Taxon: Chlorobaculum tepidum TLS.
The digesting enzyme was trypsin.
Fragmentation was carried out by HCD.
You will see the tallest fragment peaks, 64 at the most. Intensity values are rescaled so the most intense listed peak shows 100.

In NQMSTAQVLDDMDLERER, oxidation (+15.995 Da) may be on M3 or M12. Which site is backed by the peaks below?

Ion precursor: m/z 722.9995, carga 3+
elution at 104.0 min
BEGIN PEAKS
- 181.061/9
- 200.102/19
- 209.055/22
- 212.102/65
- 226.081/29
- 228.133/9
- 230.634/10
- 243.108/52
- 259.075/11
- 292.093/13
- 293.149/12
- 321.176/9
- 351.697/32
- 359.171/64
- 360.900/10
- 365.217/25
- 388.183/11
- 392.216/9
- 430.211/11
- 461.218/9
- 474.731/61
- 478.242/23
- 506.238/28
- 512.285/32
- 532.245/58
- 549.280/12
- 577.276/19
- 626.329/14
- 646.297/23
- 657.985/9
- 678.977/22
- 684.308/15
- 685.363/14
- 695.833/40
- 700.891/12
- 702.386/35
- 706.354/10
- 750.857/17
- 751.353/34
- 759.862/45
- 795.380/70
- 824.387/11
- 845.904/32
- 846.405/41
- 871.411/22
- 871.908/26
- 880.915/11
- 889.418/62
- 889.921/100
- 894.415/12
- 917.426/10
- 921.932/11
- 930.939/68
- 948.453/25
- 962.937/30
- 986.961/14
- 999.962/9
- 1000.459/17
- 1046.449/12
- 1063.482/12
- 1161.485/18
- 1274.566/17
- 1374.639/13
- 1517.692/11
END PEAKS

Modified at M3: NQM[Oxidation]STAQVLDDMDLERER. Judged by y7++ at 474.731, y13++ at 795.380 and y15++ at 889.418, the fit is to M3 and not to M12.

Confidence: confident
Fragment ions:
- 230.634: y3++
- 702.386: y5
- 351.697: y5++
- 948.453: y7
- 474.731: y7++
- 1063.482: y8
- 532.245: y8++
- 646.297: y10++
- 695.833: y11++
- 759.862: y12++
- 795.380: y13++
- 845.904: y14++
- 889.418: y15++
- 962.937: y16++
- 243.108: b2
- 685.363: y5-NH3
- 1046.449: y8-NH3
- 1161.485: y9-NH3
- 1274.566: y10-NH3
- 750.857: y12-H2O++
- 751.353: y12-NH3++
- 880.915: y15-NH3++
- 930.939: y16-CH4SO++
- 226.081: b2-NH3
- 200.102: internal-AQ
- 228.133: internal-QV
- 388.183: internal-STAQ
- 846.405: y14++ iso1
- 889.921: y15++ iso1